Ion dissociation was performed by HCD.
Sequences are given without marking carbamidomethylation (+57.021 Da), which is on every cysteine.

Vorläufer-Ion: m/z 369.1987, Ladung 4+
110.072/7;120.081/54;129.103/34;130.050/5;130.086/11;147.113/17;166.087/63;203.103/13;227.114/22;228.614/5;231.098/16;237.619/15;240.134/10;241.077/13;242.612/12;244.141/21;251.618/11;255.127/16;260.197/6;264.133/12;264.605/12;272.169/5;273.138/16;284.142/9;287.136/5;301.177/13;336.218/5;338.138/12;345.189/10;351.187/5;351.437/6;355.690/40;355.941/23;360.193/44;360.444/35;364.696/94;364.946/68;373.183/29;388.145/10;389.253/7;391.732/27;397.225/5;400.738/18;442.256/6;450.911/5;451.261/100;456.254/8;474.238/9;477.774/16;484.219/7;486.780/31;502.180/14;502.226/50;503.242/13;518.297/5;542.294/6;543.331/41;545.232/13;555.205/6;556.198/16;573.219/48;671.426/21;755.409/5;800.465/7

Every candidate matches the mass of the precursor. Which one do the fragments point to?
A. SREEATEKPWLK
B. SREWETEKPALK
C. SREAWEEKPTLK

Choice A (SREEATEKPWLK). Series b and y, matched ions: 16 for A, 4 for B and 4 for C.

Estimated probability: 99%
Peak assignments: y1-H2O = 129.103, y1-NH3 = 130.086, y1 = 147.113, internal TE-CO = 203.103, b2-NH3 = 227.114, internal TE = 231.098, b4-H2O^2 = 242.612, b2 = 244.141, b4^2 = 251.618, y2 = 260.197, y4^2 = 272.169, internal PW = 284.142, b5^2 = 287.136, y7^3 = 301.177, y5^2 = 336.218, a3 = 345.189, parent-H2O^4 = 364.696, parent-H2O^4 13C = 364.946, b3 = 373.183, y6-H2O^2 = 391.732, internal PWL = 397.225, y6^2 = 400.738, y7-H2O^2 = 442.256, y7^2 = 451.261, y8-H2O^2 = 477.774, b4-H2O = 484.219, y8^2 = 486.780, b4 = 502.226, y9-H2O^2 = 542.294, y4 = 543.331, y5 = 671.426, y6 = 800.465